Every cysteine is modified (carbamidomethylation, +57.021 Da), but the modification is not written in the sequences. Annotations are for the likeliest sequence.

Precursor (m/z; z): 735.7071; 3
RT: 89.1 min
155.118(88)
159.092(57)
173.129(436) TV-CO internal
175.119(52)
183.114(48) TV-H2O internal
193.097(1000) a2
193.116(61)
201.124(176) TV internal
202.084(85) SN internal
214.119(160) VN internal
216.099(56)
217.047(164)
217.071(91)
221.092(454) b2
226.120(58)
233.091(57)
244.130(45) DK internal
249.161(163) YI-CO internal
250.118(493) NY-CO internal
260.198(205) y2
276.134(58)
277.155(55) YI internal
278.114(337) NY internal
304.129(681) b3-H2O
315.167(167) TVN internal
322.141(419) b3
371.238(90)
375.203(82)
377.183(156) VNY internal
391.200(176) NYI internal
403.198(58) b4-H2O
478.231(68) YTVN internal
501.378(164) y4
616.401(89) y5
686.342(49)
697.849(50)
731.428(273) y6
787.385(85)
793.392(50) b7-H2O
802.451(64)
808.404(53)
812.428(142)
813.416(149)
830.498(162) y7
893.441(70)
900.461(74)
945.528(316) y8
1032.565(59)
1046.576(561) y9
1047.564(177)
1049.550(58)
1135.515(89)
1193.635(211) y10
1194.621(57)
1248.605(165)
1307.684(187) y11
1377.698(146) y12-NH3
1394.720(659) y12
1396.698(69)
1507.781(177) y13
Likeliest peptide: GYTVNYISNFTDVDDKIIK - secure, 99%
Modified residues: none
Molecular formula: C100H153N23O33
Calculated mass: 2204.1001 Da
Error: -0.3 ppm
Share of listed intensity explained: 78%
Bond coverage: 13 of 18
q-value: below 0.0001
Protein's organism: Streptococcus mutans
Precursor neutral mass: 2204.099 Da

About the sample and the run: Species sampled: Streptococcus mutans serotype C. The protein sample was treated with trypsin for digestion. MS instrument: Q Exactive HF.